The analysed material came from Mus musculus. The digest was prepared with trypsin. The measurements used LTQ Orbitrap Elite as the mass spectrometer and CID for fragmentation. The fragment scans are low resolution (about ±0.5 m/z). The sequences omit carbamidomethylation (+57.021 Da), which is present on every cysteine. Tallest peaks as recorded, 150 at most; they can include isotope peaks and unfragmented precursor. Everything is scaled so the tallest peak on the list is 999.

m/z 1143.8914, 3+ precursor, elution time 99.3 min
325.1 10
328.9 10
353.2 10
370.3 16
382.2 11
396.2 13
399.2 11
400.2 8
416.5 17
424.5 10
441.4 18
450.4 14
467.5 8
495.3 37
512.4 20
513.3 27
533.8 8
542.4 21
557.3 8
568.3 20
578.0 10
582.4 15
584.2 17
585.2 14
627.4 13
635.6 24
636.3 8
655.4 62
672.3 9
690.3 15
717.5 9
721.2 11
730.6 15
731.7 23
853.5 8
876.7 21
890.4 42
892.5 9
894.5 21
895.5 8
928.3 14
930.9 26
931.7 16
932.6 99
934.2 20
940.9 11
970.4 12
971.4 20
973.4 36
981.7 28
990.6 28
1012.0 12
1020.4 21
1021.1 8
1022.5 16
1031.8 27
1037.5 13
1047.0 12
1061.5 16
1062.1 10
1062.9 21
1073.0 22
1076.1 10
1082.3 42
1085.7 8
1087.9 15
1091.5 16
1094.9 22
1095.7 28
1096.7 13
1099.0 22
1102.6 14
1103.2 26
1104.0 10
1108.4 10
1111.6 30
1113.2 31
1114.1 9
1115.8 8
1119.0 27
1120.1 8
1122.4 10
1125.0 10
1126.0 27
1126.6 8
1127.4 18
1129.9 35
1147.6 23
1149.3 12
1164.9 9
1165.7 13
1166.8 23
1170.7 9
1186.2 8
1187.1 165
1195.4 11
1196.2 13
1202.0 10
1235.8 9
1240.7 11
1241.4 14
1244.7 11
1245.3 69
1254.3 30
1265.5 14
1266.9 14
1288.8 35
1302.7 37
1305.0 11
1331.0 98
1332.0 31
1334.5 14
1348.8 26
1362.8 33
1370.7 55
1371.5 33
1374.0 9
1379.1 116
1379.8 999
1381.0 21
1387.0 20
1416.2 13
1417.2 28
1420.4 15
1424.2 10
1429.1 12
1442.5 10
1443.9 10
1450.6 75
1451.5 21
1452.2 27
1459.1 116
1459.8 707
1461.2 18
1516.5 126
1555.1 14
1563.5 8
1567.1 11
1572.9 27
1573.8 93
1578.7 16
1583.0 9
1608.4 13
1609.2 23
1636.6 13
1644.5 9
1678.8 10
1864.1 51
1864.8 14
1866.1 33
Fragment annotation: 932.6: y17^2, 990.6: y18^2 +D, 1245.3: y23^2, 1302.7: y24^2 +D, 1331.0: y25^2 +G, 1379.8: y26^2 +P, 1459.8: y27^2 +C, 1516.5: y28^2 +L, 513.3: y4-H2O, 1370.7: y26-H2O^2, 495.3: b6-NH3
Proposed sequence: AAAANLCPGDVILAIDGFGTESMTHADAQ[Deamidated]DRIK
Posterior probability: 60%
Also possible: none
Precursor neutral mass: 3428.652 Da